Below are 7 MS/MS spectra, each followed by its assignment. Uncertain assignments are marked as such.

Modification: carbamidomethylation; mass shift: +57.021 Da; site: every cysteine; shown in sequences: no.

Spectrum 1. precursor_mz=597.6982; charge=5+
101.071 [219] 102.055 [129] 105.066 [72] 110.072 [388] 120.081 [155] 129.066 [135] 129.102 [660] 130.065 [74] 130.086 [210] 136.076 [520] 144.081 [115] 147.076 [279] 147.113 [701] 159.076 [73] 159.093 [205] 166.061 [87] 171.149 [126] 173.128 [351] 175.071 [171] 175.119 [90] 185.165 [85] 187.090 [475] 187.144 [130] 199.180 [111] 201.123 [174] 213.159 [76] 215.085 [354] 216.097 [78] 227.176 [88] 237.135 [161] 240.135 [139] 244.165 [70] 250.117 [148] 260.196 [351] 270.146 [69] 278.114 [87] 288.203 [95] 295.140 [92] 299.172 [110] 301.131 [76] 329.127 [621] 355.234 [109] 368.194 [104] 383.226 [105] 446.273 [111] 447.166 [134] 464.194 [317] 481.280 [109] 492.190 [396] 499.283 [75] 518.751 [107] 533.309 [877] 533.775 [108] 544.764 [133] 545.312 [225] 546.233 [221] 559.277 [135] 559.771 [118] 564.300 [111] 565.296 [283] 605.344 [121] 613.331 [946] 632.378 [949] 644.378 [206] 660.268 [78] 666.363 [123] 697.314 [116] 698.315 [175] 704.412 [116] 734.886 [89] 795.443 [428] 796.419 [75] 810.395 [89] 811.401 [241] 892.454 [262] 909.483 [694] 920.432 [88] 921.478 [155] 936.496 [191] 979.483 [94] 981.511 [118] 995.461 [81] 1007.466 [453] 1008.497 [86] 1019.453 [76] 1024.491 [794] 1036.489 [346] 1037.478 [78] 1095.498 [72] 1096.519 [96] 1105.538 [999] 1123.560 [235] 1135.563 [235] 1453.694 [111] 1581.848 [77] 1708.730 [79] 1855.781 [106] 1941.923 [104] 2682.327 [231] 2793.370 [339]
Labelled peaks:
| m/z | ion |
|---|---|
| 147.11 | y1 |
| 244.17 | y2 |
| 613.33 | y6 |
| 666.36 | y11(2+) |
| 734.89 | y12(2+) |
| 1581.85 | y13 |
| 1123.56 | y19(2+) |
| 2682.33 | y23 |
| 175.07 | b2 |
| 920.43 | b16(2+) |
| 129.10 | y1-H2O |
| 130.09 | y1-NH3 |
| 2793.37 | y24-NH3 |
| 1007.47 | b10-H2O |
| 147.08 | a2 |
| 533.31 | internal YLQK |
| 101.07 | imm Q |
| 110.07 | imm H |
| 136.08 | imm Y |
| 159.09 | imm W |
Sequence: SSQSLVHS[Formyl]NGNTYLHWYLQKPGQSPK - 25%; SSQSLVHSNGNT[Formyl]YLHWYLQKPGQSPK - 10%; something unlisted - 65%

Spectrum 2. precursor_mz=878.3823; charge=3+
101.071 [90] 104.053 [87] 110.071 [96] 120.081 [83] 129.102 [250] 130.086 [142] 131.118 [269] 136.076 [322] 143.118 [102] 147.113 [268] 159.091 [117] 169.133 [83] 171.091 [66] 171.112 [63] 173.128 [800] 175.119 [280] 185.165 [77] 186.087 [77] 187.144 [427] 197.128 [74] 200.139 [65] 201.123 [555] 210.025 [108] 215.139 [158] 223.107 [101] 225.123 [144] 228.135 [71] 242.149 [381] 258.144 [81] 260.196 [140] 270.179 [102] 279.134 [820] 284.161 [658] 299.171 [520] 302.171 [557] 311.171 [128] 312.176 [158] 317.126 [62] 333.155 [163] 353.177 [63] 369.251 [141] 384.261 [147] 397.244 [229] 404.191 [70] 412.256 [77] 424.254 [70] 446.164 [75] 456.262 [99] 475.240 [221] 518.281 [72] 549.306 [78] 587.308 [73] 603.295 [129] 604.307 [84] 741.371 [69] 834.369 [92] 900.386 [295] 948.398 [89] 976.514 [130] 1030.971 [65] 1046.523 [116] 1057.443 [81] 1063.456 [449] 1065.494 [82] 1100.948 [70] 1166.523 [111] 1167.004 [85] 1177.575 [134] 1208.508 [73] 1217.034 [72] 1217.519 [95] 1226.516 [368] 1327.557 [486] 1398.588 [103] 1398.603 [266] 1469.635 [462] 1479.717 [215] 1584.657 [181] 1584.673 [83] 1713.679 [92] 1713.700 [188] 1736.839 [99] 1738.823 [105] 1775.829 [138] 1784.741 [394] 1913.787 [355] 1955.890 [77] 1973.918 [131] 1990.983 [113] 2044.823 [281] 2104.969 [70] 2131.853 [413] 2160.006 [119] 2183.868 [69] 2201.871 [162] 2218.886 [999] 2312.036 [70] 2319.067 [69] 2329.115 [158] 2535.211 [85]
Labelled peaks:
| m/z | ion |
|---|---|
| 175.12 | y1 |
| 312.18 | y2 |
| 475.24 | y3 |
| 603.30 | y4 |
| 900.39 | y6 |
| 1063.46 | y7 |
| 1226.52 | y8 |
| 1327.56 | y9 |
| 1398.60 | y10 |
| 1469.64 | y11 |
| 1584.66 | y12 |
| 1713.70 | y13 |
| 1784.74 | y14 |
| 1913.79 | y15 |
| 2044.82 | y16 |
| 2131.85 | y17 |
| 2218.89 | y18 |
| 201.12 | b2 |
| 302.17 | b3 |
| 948.40 | y15-H2O(2+) |
| 2201.87 | y18-NH3 |
| 1100.95 | y18-H2O(2+) |
| 1208.51 | y20-NH3(2+) |
| 284.16 | b3-H2O |
| 397.24 | b4-H2O |
| 1217.52 | b12-H2O |
| 173.13 | a2 |
| 187.14 | internal LT-CO |
| 197.13 | internal LT-H2O |
| 215.14 | internal LT |
| 101.07 | imm Q |
| 104.05 | imm M |
| 110.07 | imm H |
| 136.08 | imm Y |
Sequence: SLTISSMEAEDAATYYCHQYHR - 99%
Modifications: only the fixed ones
Bond coverage: 19 of 21

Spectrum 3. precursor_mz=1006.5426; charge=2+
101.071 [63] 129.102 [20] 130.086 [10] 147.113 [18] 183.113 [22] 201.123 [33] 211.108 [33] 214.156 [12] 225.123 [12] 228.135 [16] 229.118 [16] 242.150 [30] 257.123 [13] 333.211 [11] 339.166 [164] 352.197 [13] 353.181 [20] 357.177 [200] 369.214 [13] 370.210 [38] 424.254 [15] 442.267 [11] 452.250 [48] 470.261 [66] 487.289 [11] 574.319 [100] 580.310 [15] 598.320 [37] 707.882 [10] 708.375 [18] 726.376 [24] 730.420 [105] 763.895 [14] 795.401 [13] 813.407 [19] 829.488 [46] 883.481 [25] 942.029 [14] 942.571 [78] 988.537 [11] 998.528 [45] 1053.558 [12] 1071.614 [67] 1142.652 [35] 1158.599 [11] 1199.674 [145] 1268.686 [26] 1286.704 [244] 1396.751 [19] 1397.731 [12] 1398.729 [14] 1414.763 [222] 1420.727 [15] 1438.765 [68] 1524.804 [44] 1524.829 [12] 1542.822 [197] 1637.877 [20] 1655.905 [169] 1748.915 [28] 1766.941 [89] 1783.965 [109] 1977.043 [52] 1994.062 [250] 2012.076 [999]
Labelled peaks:
| m/z | ion |
|---|---|
| 147.11 | y1 |
| 333.21 | y3 |
| 574.32 | y6 |
| 730.42 | y7 |
| 829.49 | y8 |
| 942.57 | y9 |
| 1071.61 | y10 |
| 1142.65 | y11 |
| 1199.67 | y12 |
| 1286.70 | y13 |
| 1414.76 | y14 |
| 707.88 | y14(2+) |
| 1542.82 | y15 |
| 1655.91 | y16 |
| 1783.97 | y17 |
| 229.12 | b2 |
| 357.18 | b3 |
| 470.26 | b4 |
| 598.32 | b5 |
| 726.38 | b6 |
| 813.41 | b7 |
| 1438.77 | b13 |
| 129.10 | y1-H2O |
| 130.09 | y1-NH3 |
| 1268.69 | y13-H2O |
| 1396.75 | y14-H2O |
| 1397.73 | y14-NH3 |
| 1524.80 | y15-H2O |
| 1766.94 | y17-NH3 |
| 883.48 | y17-H2O(2+) |
| 211.11 | b2-H2O |
| 339.17 | b3-H2O |
| 452.25 | b4-H2O |
| 580.31 | b5-H2O |
| 795.40 | b7-H2O |
| 201.12 | a2 |
| 442.27 | a4 |
| 2012.08 | p |
| 214.16 | internal QL-CO |
| 228.14 | internal VQ |
| 242.15 | internal QL |
| 257.12 | internal QQ |
| 370.21 | internal QLQ |
| 101.07 | imm Q |
| 1398.73 | y14-NH3 M+1 |
Sequence: Q[Deamidated]VQLQQSGAELVRPGSSVK - 99%
Modifications: deamidation on Q1
Bond coverage: 14 of 18

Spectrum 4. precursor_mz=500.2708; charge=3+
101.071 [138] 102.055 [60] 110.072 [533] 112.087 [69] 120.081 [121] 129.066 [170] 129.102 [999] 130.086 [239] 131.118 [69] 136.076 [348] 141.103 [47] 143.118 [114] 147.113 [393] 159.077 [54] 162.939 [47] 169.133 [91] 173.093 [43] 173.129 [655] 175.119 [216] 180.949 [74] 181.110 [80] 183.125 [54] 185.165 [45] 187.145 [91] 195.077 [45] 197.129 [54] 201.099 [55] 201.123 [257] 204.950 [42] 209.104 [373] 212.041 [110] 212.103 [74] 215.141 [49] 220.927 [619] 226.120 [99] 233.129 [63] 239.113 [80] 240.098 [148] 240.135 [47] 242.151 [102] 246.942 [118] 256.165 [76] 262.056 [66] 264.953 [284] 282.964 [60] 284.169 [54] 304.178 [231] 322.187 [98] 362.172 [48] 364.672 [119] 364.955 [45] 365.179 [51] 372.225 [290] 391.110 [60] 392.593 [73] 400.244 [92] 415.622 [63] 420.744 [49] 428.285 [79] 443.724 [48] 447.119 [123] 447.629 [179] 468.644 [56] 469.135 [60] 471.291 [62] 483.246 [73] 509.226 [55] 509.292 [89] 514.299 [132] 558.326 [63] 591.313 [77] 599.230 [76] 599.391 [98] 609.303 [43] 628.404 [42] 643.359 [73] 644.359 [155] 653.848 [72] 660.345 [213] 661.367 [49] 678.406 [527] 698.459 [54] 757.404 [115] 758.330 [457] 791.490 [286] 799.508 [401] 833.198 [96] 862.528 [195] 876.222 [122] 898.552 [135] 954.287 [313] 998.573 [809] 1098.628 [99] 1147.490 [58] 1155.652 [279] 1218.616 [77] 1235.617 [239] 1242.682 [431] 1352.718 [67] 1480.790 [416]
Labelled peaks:
| m/z | ion |
|---|---|
| 147.11 | y1 |
| 558.33 | y6 |
| 898.55 | y9 |
| 514.30 | y10(2+) |
| 1098.63 | y11 |
| 1155.65 | y12 |
| 1242.68 | y13 |
| 129.10 | y1-H2O |
| 130.09 | y1-NH3 |
| 239.11 | b2-H2O |
| 240.10 | b2-NH3 |
| 1235.62 | b13-H2O |
| 101.07 | a1 |
| 102.06 | imm E |
| 112.09 | imm R-NH3 |
Sequence: QQSGAELARPGASVK - 99%
Modifications: none
Bond coverage: 7 of 14

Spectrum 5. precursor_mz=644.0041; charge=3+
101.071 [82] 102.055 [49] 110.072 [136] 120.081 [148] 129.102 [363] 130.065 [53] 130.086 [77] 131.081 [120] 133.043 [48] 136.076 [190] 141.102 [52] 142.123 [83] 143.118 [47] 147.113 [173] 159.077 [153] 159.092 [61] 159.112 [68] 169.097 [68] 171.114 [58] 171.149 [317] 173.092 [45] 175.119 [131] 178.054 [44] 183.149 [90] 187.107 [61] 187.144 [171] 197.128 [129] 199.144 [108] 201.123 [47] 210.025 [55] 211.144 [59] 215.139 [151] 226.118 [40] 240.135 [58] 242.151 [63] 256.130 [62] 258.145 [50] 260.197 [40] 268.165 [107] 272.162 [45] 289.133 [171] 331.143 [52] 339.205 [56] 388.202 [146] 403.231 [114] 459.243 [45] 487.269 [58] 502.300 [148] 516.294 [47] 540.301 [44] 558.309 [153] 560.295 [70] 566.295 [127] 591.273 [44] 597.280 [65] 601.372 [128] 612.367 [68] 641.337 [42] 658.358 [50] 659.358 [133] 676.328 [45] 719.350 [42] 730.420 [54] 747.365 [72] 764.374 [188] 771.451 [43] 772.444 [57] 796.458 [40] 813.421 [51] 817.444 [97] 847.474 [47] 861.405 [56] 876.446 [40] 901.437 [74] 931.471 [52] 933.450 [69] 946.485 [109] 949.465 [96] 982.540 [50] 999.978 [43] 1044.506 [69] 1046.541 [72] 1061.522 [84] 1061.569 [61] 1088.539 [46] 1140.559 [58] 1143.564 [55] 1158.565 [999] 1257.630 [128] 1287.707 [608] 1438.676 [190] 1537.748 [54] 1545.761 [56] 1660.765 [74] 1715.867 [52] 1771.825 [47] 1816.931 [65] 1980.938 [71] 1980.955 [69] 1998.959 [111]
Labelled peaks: no assignments
Sequence: no confident match

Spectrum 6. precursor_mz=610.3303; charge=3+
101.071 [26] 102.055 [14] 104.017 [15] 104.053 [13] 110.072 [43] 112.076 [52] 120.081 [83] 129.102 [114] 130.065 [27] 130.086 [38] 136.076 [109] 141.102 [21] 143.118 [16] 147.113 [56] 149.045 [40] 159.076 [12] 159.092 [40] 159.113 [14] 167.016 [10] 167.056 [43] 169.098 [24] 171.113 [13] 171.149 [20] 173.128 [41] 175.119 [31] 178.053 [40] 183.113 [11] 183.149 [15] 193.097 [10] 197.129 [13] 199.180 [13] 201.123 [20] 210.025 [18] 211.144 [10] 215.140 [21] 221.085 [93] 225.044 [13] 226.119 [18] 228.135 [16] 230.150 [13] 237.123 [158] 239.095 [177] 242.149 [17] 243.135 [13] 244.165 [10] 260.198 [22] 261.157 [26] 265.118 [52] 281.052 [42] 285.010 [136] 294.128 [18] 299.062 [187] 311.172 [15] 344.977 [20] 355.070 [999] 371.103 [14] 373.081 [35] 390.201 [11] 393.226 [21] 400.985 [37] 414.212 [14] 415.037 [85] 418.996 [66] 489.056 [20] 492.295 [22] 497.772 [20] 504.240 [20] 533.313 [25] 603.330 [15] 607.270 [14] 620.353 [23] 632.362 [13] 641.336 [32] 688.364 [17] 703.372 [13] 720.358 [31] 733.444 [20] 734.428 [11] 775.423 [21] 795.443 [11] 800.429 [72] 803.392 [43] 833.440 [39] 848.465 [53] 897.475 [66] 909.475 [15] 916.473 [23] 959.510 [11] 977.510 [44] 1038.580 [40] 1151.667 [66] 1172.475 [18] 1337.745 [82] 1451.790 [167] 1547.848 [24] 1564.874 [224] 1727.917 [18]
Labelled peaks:
| m/z | ion |
|---|---|
| 147.11 | y1 |
| 244.17 | y2 |
| 641.34 | y6 |
| 1038.58 | y9 |
| 1151.67 | y10 |
| 1337.75 | y11 |
| 1451.79 | y12 |
| 1564.87 | y13 |
| 1727.92 | y14 |
| 265.12 | b2 |
| 129.10 | y1-H2O |
| 130.09 | y1-NH3 |
| 1547.85 | y13-NH3 |
| 833.44 | b14-NH3(2+) |
| 237.12 | a2 |
| 101.07 | imm Q |
| 136.08 | imm Y |
| 159.09 | imm W |
Sequence: TYLNWLLQRPGQS[Formyl]PK - 85%; something unlisted - 15%
Modifications: formylation on S13
Bond coverage: 9 of 14

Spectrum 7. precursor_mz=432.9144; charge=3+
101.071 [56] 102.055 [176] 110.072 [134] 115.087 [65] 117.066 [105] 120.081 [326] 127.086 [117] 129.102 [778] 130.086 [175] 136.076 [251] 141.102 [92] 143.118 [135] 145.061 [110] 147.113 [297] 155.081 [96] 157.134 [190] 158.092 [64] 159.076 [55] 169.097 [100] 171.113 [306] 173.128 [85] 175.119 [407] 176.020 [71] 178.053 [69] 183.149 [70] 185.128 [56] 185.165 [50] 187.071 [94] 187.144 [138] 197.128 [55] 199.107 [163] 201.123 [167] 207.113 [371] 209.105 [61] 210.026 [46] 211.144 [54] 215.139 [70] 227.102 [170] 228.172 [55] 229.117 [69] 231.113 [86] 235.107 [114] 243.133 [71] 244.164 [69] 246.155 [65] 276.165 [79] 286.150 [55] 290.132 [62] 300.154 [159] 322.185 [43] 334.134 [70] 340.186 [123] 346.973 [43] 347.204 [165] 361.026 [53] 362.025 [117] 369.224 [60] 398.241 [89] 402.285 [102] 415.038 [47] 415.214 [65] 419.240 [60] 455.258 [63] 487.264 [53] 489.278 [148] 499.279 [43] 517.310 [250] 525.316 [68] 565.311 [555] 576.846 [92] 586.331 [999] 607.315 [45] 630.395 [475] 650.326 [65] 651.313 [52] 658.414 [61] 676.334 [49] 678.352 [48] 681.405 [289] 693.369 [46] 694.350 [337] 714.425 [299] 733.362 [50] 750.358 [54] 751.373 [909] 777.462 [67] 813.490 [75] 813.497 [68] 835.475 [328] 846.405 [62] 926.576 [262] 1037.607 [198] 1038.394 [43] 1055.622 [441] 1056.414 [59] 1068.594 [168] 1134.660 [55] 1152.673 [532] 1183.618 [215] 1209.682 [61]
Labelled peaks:
| m/z | ion |
|---|---|
| 147.11 | y1 |
| 714.43 | y7 |
| 813.50 | y8 |
| 926.58 | y9 |
| 1055.62 | y10 |
| 1152.67 | y11 |
| 576.85 | y11(2+) |
| 1209.68 | y12 |
| 145.06 | b2 |
| 129.10 | y1-H2O |
| 130.09 | y1-NH3 |
| 228.17 | y2-H2O |
| 398.24 | y8-H2O(2+) |
| 1037.61 | y10-H2O |
| 1134.66 | y11-H2O |
| 117.07 | a2 |
| 102.06 | imm E |
Sequence: SGPELVRPGASVK - 99%
Modifications: none
Bond coverage: 7 of 12

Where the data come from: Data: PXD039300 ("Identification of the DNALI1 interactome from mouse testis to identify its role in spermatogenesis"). The material is from Mus musculus. Testis lysate immunoprecipitated with anti-DNALI1 antibody and protein A/G beads; eluates acetone-precipitated, trypsin-digested; nanoLC on C18 PepMap 25 cm column, 53 min gradient, Orbitrap Fusion, HCD data-dependent acquisition. The enzyme used for digestion was trypsin. Fragments with a clear isotope pattern were recalculated as singly charged ions.